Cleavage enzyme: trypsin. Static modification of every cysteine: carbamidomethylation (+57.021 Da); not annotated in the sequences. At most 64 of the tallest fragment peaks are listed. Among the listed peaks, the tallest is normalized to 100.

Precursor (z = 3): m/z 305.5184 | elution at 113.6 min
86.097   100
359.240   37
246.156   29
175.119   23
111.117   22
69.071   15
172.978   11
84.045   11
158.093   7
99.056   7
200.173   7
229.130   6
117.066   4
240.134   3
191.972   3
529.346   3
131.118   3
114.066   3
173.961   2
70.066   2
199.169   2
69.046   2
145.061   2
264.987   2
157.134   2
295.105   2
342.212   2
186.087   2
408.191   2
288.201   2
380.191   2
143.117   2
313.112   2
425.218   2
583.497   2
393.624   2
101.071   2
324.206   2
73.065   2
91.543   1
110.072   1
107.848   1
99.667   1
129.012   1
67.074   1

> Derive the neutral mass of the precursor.
In daltons, 913.533, from (m/z − 1.00728) × 3.

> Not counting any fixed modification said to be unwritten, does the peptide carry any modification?
None to report.

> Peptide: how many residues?
9 residues in total.

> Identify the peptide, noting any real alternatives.
- GSLQGLLAR (firm, 98%)

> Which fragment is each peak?
175.119 → y1
246.156 → y2
359.240 → y3
529.346 → y5
145.061 → b2
158.093 → y1-17
229.130 → y2-17
342.212 → y3-17
240.134 → b3-18
425.218 → b5-18
117.066 → a2
186.087 → internal-QG
84.045 → Q-17 immonium
86.097 → L/I immonium
101.071 → Q immonium

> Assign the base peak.
m/z 86.097, ion L/I immonium, the immonium ion of leucine or isoleucine.